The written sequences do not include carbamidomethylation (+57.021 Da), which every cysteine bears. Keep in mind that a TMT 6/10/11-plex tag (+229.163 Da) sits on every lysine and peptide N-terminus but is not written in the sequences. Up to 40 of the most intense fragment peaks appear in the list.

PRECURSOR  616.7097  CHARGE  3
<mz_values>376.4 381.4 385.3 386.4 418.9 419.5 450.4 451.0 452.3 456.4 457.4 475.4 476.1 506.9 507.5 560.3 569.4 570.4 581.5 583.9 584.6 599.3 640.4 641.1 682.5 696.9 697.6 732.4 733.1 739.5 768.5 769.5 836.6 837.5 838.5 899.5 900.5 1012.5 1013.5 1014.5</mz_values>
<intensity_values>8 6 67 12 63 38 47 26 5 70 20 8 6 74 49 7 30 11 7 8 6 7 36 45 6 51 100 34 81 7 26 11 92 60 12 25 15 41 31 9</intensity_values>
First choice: AAPLQ[+0.9840]GMLPGLLAPLR
How sure: good
Other candidates: none in contention
Modified residues: deamidation on Q5 | Chemical formula: C82[13C]4H147N20[15N]O21S | Precursor mass error: +9.0 ppm | Share of listed intensity explained: 60% | From protein: Collagen alpha-3(VI) chain (COL6A3, P12111) | Species: Homo sapiens | Order taken from the database: A1-G6, P14-R16
Fragment matches: 385.3 [y(3)] | 456.4 [y(4)] | 569.4 [y(5)] | 682.5 [y(6)] | 739.5 [y(7)] | 836.6 [y(8)] | 418.9 [y(8) 2+] | 475.4 [y(9) 2+] | 768.5 [b(6)] | 899.5 [b(7)] | 1012.5 [b(8)] | 506.9 [b(8) 2+] | 583.9 [b(10) 2+] | 640.4 [b(11) 2+] | 696.9 [b(12) 2+] | 732.4 [b(13) 2+] | 560.3 [y(11)-H2O 2+] | 452.3 [b(3)-NH3] | 386.4 [y(3) isotope] | 457.4 [y(4) isotope] | 570.4 [y(5) isotope] | 769.5 [b(6) isotope] | 900.5 [b(7) isotope] | 1013.5 [b(8) isotope]

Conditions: The biological source of the sample is Homo sapiens. Sample conditions: material: formalin-fixed paraffin-embedded tumour tissue; clinical group: soft tissue sarcoma; mixed: 10 sarcoma patient samples plus pooled reference; fraction: high-pH fraction 04. Enzyme used for proteolysis: trypsin. Spectra were acquired by CID fragmentation; the instrument was Orbitrap Fusion Lumos. Fragment masses are of low resolution, good to about 0.5 m/z.